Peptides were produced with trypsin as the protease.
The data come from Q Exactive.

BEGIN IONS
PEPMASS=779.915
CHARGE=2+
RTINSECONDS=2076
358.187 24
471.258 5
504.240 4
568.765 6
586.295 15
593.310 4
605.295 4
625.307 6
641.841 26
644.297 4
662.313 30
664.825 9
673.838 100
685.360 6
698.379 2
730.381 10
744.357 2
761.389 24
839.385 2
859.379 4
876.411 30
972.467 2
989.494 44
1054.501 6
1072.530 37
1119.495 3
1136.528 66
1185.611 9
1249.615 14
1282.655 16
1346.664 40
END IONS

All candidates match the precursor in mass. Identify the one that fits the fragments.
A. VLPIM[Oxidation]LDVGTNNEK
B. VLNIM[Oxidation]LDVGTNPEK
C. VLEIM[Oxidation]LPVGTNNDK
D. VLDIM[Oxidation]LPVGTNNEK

Final answer: A, VLPIM[Oxidation]LDVGTNNEK. Looking at matched b and y ions, we get 13 for A, 3 for B, 3 for C and 7 for D.

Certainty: confident, 99%
Fragment ions: 504.240 = y4, 568.765 = y10^2+, 586.295 = int(PIM[Oxidation]LD), 593.310 = y11-CH4SO^2+, 605.295 = y5, 625.307 = y11^2+, 641.841 = y12-CH4SO^2+, 644.297 = y6-H2O, 662.313 = y6, 664.825 = y12-H2O^2+, 673.838 = y12^2+, 685.360 = int(PIM[Oxidation]LDV), 698.379 = y13-CH4SO^2+, 730.381 = y13^2+, 744.357 = y7-NH3, 761.389 = y7, 859.379 = y8-NH3, 876.411 = y8, 972.467 = y9-NH3, 989.494 = y9, 1072.530 = y10-CH4SO, 1119.495 = y10-NH3, 1136.528 = y10, 1185.611 = y11-CH4SO, 1249.615 = y11, 1346.664 = y12